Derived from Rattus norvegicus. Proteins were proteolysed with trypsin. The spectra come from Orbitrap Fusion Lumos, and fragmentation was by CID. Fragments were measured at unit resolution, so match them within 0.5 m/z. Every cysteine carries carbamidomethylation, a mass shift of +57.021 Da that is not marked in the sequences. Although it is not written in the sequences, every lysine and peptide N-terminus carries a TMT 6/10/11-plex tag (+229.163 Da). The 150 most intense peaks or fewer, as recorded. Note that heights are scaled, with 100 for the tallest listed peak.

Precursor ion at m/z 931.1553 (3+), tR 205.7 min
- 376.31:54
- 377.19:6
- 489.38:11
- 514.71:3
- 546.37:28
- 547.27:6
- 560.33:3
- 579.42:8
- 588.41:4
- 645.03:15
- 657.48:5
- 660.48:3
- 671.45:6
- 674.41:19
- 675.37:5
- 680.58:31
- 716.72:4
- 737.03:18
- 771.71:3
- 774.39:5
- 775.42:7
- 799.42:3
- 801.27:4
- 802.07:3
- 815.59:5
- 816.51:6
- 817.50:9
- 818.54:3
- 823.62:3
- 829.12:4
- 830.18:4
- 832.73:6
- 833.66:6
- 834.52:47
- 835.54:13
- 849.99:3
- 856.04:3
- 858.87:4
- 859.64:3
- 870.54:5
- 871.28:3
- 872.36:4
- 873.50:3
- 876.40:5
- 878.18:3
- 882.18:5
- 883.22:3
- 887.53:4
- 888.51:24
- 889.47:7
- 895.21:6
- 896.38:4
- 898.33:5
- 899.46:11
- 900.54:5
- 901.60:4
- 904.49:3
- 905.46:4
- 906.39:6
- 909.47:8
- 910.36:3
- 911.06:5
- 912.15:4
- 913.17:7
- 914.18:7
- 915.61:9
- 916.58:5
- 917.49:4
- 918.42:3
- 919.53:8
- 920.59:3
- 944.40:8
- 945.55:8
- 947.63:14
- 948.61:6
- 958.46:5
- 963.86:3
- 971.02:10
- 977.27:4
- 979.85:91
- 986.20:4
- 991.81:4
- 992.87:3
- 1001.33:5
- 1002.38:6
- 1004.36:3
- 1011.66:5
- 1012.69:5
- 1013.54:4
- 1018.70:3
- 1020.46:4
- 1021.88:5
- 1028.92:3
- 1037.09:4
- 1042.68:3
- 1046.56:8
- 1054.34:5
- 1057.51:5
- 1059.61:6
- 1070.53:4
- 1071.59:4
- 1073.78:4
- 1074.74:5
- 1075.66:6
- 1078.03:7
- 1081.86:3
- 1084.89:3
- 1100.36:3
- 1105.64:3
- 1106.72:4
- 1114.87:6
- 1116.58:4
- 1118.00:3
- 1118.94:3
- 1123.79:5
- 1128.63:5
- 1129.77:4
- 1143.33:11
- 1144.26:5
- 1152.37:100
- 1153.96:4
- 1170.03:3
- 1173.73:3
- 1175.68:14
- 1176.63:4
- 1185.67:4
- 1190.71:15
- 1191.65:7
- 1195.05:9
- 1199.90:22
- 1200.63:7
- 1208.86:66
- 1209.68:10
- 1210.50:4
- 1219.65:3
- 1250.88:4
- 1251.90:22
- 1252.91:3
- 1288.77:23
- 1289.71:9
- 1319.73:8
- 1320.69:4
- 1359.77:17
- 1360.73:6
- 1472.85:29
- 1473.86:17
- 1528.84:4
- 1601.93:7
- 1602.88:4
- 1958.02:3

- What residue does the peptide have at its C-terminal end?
  The residue is lysine (K).

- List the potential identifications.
  NTDNTLGTEIAIEDQICQGLK [99%]

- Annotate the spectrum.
  376.31 (y(1)); 377.19 (y(1)+i); 489.38 (y(2)); 546.37 (y(3)); 547.27 (y(3)+i); 560.33 (b(3)); 645.03 (b(10)²⁺); 674.41 (b(4) or y(4)); 680.58 (b(11)²⁺); 737.03 (b(12)²⁺); 775.42 (b(5)); 816.51 (y(5)-H2O); 817.50 (y(5)-NH3); 818.54 (y(5)-NH3+i); 834.52 (y(5)); 835.54 (y(5)+i); 870.54 (b(6)-H2O); 888.51 (b(6)); 889.47 (b(6)+i); 945.55 (b(7)); 947.63 (y(6)); 948.61 (y(6)+i); 979.85 (b(16)²⁺); 1046.56 (b(8)); 1075.66 (y(7)); 1143.33 (b(19)-H2O²⁺); 1152.37 (b(19)²⁺); 1175.68 (b(9)); 1176.63 (b(9)+i); 1190.71 (y(8)); 1191.65 (y(8)+i); 1199.90 (b(20)-H2O²⁺); 1208.86 (b(20)²⁺); 1288.77 (b(10)); 1289.71 (b(10)+i); 1319.73 (y(9)); 1320.69 (y(9)+i); 1359.77 (b(11)); 1360.73 (b(11)+i); 1472.85 (b(12)); 1473.86 (b(12)+i); 1601.93 (b(13)); 1602.88 (b(13)+i); 1958.02 (b(16))

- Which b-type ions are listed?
  b3, b5, b6, b7, b8, b9, b10, b11, b12, b13, b16, b19 and b20.

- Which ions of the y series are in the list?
  y1, y2, y3, y5, y6, y7, y8 and y9.